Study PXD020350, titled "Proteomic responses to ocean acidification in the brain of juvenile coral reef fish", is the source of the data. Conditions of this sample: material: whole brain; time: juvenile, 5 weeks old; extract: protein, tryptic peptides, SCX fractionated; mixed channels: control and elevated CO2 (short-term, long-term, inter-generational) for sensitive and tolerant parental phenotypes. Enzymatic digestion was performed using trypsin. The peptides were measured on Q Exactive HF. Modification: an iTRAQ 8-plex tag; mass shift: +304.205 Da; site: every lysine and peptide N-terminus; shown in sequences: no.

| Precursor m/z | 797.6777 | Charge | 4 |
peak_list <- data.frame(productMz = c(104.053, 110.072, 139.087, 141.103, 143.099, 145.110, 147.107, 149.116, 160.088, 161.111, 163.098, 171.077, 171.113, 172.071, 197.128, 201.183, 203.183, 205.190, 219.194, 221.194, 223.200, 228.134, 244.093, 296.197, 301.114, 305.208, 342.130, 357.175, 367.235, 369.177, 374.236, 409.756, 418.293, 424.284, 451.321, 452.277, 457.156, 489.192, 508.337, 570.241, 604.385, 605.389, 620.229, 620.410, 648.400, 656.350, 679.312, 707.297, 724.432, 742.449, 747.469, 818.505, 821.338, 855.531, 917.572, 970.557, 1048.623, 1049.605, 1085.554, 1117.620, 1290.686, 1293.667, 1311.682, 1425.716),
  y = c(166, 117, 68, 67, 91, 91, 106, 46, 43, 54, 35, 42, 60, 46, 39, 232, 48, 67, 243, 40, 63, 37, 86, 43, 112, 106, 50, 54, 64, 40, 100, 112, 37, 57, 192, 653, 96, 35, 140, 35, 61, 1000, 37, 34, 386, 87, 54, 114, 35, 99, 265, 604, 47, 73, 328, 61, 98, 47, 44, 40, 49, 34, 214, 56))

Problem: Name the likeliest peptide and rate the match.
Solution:
1. FPVVAVMSTGNELLNPEDDLHPGK 0.99

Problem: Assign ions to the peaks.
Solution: 104.053 is imm M, 110.072 is imm H, 171.113 is internal-VA, 172.071 is internal-GN, 197.128 is internal-PV, 228.134 is internal-LN, 244.093 is internal-NE, 296.197 is internal-PVV, 301.114 is internal-GNE, 342.130 is internal-PED, 357.175 is internal-NEL, 367.235 is internal-PVVA, 424.284 is a1, 451.321 is y1, 452.277 is b1, 457.156 is internal-PEDD, 508.337 is y2, 570.241 is internal-PEDDL, 605.389 is y3, 620.410 is a3, 648.400 is b3, 656.350 is y9^2, 707.297 is internal-PEDDLH, 742.449 is y4, 747.469 is b4, 818.505 is b5, 855.531 is y5, 917.572 is b6, 970.557 is y6, 1048.623 is b7, 1293.667 is y9-18, 1311.682 is y9, 1425.716 is y10

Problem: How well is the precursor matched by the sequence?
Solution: The theoretical m/z is 797.6784, which gives an error of -0.9 ppm.

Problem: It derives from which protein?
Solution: Gephyrin (A0A3Q1F7V7), residues 556 to 579; the same sequence is also encoded elsewhere (other genes: 8).